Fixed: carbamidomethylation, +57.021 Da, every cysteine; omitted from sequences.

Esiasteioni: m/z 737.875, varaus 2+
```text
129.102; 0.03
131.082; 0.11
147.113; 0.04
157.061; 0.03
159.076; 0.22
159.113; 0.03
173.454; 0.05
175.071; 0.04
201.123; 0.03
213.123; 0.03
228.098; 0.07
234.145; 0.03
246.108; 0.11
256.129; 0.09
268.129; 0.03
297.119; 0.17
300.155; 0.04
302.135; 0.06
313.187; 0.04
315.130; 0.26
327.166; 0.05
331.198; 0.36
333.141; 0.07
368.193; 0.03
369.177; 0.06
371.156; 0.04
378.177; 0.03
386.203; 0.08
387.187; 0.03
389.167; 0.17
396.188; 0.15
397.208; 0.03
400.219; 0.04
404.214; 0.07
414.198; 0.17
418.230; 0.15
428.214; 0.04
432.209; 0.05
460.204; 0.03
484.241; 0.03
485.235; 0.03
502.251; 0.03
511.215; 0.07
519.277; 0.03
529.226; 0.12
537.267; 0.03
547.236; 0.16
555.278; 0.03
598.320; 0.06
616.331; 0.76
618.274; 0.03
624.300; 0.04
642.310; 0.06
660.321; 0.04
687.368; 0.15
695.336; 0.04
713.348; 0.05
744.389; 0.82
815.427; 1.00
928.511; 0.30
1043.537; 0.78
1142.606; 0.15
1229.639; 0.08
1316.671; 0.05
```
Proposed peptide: SASSVDIAGAPTSPSK
How sure: 0.99
Mods: none
Elemental formula: C61H103N17O25
Share of listed intensity explained: 85%
Cleavages seen: 14 of 15
Source protein: Membrane protein insertase YidC (yidC, A0AA86AM83)
Location: 59-74
Organism: Sulfurospirillum multivorans
Residues whose order the peaks leave open: S1-A2
Labelled peaks:
```text
129.102; 0.03 y_1-H2O
131.082; 0.11 a_2
147.113; 0.04 y_1
157.061; 0.03 internal SS-H2O
159.076; 0.22 b_2
159.113; 0.03 ?
173.454; 0.05 ?
175.071; 0.04 internal SS
201.123; 0.03 ?
213.123; 0.03 ?
228.098; 0.07 b_3-H2O
234.145; 0.03 y_2
246.108; 0.11 b_3
256.129; 0.09 ?
268.129; 0.03 ?
297.119; 0.17 ?
300.155; 0.04 internal DIA
302.135; 0.06 internal SVD
313.187; 0.04 y_3-H2O
315.130; 0.26 b_4-H2O
327.166; 0.05 internal GAPT
331.198; 0.36 y_3
333.141; 0.07 b_4
368.193; 0.03 ?
369.177; 0.06 ?
371.156; 0.04 ?
378.177; 0.03 ?
386.203; 0.08 ?
387.187; 0.03 ?
389.167; 0.17 internal SSVD
396.188; 0.15 ?
397.208; 0.03 ?
400.219; 0.04 y_4-H2O
404.214; 0.07 a_5
414.198; 0.17 b_5-H2O
418.230; 0.15 y_4
428.214; 0.04 ?
432.209; 0.05 b_5
460.204; 0.03 ?
484.241; 0.03 ?
485.235; 0.03 ?
502.251; 0.03 y_5-NH3
511.215; 0.07 ?
519.277; 0.03 y_5
529.226; 0.12 b_6-H2O
537.267; 0.03 ?
547.236; 0.16 b_6
555.278; 0.03 ?
598.320; 0.06 y_6-H2O
616.331; 0.76 y_6
618.274; 0.03 ?
624.300; 0.04 ?
642.310; 0.06 b_7-H2O
660.321; 0.04 b_7
687.368; 0.15 y_7
695.336; 0.04 ?
713.348; 0.05 b_8-H2O
744.389; 0.82 y_8
815.427; 1.00 y_9
928.511; 0.30 y_10
1043.537; 0.78 y_11
1142.606; 0.15 y_12
1229.639; 0.08 y_13
1316.671; 0.05 y_14
```

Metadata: The study covers Sulfurospirillum multivorans and Sulfurospirillum cavolei NBRC 109482. Sample details: material: cells; extract: crude extract, short SDS gel cleanup. The sample was digested using trypsin. The peptide ions were fragmented by HCD; the mass spectrometer was Orbitrap Fusion.